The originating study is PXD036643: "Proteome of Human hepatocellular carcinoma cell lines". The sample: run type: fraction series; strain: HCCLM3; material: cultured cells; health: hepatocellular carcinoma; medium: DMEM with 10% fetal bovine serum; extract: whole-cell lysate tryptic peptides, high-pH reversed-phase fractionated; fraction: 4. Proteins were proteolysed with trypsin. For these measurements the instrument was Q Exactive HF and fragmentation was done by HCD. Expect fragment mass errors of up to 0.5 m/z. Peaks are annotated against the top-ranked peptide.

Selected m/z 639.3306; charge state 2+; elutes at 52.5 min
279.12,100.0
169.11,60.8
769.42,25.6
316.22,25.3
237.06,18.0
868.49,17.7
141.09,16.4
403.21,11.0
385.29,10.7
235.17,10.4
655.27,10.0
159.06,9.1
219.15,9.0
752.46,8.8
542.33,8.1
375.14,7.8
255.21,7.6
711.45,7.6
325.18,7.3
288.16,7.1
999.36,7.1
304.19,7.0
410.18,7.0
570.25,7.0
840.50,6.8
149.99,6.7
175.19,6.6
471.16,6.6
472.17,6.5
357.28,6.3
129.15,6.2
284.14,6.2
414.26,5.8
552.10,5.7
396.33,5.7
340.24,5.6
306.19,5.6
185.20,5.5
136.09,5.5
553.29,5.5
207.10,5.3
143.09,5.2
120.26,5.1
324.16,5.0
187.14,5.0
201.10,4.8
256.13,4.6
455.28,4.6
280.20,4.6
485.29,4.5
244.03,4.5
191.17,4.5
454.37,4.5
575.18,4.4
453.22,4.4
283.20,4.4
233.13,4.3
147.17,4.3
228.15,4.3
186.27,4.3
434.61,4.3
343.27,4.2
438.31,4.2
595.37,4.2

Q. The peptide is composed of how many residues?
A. Peptide length = 12 residues.

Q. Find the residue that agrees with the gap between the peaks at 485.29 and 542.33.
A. The gap comes to 57.04. The residue that fits is glycine (G), residue mass 57.02.

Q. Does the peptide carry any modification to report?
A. None to report.

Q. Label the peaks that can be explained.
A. 279.12: y2 +PY; 410.18: y3 +M; 414.26: b4; 485.29: b5 +A; 542.33: b6 +G; 655.27: b7 +L; 769.42: b8 +N; 385.29: b8 2+; 868.49: b9 +V; 396.33: b4-H2O; 752.46: b8-NH3; 840.50: a9; 136.09: Imm-Y

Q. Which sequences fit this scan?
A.
* KAVDAGLNVMPY - 0.99

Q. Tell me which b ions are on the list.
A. b4, b5, b6, b7, b8 and b9.

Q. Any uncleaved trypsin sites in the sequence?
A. The number of missed sites is 1: after K1.

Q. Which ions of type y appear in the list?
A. y2 and y3.

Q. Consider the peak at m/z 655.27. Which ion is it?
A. What appears at m/z 655.27 is b7, namely the first 7 residues (KAVDAGL), charge 1+.